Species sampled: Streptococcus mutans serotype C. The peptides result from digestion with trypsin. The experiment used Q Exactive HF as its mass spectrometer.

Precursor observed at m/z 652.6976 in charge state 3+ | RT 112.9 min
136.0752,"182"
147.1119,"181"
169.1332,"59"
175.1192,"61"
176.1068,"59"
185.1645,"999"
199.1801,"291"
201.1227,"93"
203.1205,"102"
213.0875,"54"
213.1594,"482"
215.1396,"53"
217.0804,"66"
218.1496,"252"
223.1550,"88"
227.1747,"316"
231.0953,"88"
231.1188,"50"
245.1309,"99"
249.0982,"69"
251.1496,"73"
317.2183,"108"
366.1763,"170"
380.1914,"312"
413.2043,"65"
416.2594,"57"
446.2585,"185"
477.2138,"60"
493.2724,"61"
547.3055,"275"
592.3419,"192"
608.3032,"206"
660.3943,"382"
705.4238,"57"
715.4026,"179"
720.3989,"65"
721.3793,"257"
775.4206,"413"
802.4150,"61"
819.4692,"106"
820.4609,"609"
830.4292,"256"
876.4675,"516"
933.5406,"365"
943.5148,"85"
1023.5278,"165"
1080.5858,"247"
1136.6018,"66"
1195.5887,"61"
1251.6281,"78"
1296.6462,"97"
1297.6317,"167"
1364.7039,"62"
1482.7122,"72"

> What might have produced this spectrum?
VLIEHLN(+0.98)LFTDLTEVAK [fairly confident]

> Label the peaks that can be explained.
[(147.1119, "y1"), (185.1645, "a2"), (199.1801, "int. LI-CO"), (201.1227, "y2-NH3"), (213.0875, "int. TE-H2O"), (213.1594, "b2"), (215.1396, "int. LT"), (217.0804, "int. TD"), (218.1496, "y2"), (223.1550, "int. HL-CO"), (227.1747, "int. LI"), (231.0953, "int. TE"), (251.1496, "int. HL"), (317.2183, "y3"), (366.1763, "int. HLN(+0.98)"), (380.1914, "int. IEH"), (446.2585, "y4"), (493.2724, "int. LIEH"), (547.3055, "y5"), (592.3419, "b5"), (660.3943, "y6"), (705.4238, "b6"), (775.4206, "y7"), (820.4609, "b7"), (876.4675, "y8"), (933.5406, "b8"), (1023.5278, "y9"), (1080.5858, "b9"), (1136.6018, "y10"), (1251.6281, "y11"), (1364.7039, "y12")]

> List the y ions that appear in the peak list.
y1, y2, y3, y4, y5, y6, y7, y8, y9, y10, y11 and y12.

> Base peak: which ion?
The annotation at m/z 185.1645 is a2, which stands for the first 2 residues (VL), charge 1+, minus CO.

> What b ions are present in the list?
b2, b5, b6, b7, b8 and b9.